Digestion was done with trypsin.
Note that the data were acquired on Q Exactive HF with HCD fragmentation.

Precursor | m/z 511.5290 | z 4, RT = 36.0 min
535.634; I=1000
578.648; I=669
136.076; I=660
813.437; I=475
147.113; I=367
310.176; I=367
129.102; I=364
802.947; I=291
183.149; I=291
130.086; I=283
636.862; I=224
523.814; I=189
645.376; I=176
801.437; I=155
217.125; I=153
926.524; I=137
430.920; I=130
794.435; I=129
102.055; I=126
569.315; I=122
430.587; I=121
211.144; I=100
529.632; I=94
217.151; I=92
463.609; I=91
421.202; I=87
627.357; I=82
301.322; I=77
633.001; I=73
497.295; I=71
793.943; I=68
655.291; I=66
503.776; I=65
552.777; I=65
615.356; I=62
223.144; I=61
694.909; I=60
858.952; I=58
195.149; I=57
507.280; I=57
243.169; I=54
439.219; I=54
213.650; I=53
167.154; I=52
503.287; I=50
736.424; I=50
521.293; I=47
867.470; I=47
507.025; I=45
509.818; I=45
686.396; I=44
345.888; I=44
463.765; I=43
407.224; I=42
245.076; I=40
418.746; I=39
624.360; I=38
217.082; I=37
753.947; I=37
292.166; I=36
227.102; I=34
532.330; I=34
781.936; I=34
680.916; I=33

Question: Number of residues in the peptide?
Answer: The peptide has 17 residues.

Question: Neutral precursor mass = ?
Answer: Using (m/z − 1.00728) × 4, the mass is 2042.087 Da.

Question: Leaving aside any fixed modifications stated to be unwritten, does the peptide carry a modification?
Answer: Modifications to report: none.

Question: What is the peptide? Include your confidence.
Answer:
#1 IRRSPSRPLPEVTDEYK (confidence 0.99)

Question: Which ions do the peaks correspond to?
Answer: [(147.113, "y1"), (310.176, "y2"), (439.219, "y3"), (655.291, "y5"), (213.650, "b3++"), (532.330, "b9++"), (645.376, "b11++"), (430.587, "b11+++"), (694.909, "b12++"), (463.609, "b12+++"), (497.295, "b13+++"), (802.947, "b14++"), (535.634, "b14+++"), (867.470, "b15++"), (578.648, "b15+++"), (633.001, "b16+++"), (129.102, "y1-H2O"), (130.086, "y1-NH3"), (292.166, "y2-H2O"), (418.746, "b7-NH3++"), (523.814, "b9-NH3++"), (636.862, "b11-NH3++"), (686.396, "b12-NH3++"), (736.424, "b13-H2O++"), (793.943, "b14-H2O++"), (794.435, "b14-NH3++"), (858.952, "b15-NH3++"), (507.025, "prec-H2O++++"), (183.149, "PL-CO internal"), (211.144, "PL internal"), (217.082, "TD internal"), (227.102, "PE internal"), (245.076, "DE internal"), (102.055, "immonium E"), (136.076, "immonium Y"), (430.920, "b11+++ isotope"), (507.280, "prec-H2O++++ isotope")]